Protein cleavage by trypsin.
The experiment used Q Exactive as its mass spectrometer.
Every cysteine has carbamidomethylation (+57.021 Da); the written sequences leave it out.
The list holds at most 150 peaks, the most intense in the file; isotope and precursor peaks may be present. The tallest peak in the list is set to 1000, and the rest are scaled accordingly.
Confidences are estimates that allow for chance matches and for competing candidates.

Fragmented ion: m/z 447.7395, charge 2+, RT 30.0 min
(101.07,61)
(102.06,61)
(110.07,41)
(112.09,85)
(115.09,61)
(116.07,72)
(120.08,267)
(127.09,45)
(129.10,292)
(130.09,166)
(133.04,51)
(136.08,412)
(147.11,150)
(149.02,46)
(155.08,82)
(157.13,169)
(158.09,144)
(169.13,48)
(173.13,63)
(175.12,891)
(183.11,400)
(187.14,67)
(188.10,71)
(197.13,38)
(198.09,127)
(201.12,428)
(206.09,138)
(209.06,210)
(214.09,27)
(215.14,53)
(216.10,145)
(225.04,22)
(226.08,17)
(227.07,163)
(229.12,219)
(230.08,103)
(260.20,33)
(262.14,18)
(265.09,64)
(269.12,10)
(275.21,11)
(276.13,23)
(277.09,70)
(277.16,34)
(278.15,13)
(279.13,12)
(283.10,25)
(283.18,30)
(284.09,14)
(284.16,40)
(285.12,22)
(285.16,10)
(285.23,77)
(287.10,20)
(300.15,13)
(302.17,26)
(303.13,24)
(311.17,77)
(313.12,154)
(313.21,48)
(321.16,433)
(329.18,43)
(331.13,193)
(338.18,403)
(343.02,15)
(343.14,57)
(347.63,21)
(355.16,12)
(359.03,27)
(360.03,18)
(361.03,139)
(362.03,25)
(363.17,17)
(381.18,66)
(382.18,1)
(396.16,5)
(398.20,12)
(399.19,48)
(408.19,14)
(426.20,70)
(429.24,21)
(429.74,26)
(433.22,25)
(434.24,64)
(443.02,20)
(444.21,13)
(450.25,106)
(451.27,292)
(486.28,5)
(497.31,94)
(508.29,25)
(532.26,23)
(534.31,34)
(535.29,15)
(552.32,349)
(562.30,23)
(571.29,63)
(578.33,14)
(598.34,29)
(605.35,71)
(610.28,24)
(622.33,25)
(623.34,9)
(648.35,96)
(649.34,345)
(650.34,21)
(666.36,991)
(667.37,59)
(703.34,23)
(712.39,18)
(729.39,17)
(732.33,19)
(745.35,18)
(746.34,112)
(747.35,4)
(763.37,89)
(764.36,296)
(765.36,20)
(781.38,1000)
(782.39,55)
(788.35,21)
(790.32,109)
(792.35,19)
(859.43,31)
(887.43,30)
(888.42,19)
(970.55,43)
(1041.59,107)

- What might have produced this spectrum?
  LDNTIYR
Conf.: 99%

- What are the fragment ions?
  - 112.09: immonium R-NH3
- 136.08: immonium Y
- 158.09: y1-NH3
- 175.12: y1
- 187.14: internal TI-CO
- 188.10: internal NT-CO
- 197.13: internal TI-H2O
- 198.09: internal NT-H2O
- 201.12: a2
- 215.14: internal TI
- 216.10: internal NT
- 229.12: b2
- 230.08: internal DN
- 277.16: internal IY
- 311.17: internal NTI-H2O
- 313.12: internal DNT-H2O
- 321.16: y2-NH3
- 329.18: internal NTI
- 331.13: internal DNT
- 338.18: y2
- 426.20: b4-H2O
- 434.24: y3-NH3
- 444.21: b4
- 451.27: y3
- 534.31: y4-H2O
- 535.29: y4-NH3
- 552.32: y4
- 648.35: y5-H2O
- 649.34: y5-NH3
- 650.34: y5-NH3 M+1
- 666.36: y5
- 703.34: b6-NH3
- 763.37: y6-H2O
- 764.36: y6-NH3
- 765.36: y6-NH3 M+1
- 781.38: y6
- 782.39: y6 M+1

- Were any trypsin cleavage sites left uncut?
  Missed cleavages: none.

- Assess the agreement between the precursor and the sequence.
  The deviation from the calculated m/z of 447.7376 is +4.2 ppm.

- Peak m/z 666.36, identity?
  The peak at m/z 666.36 comes from y5, that is, the last 5 residues (NTIYR), charge 1+.

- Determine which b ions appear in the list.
  b2 and b4.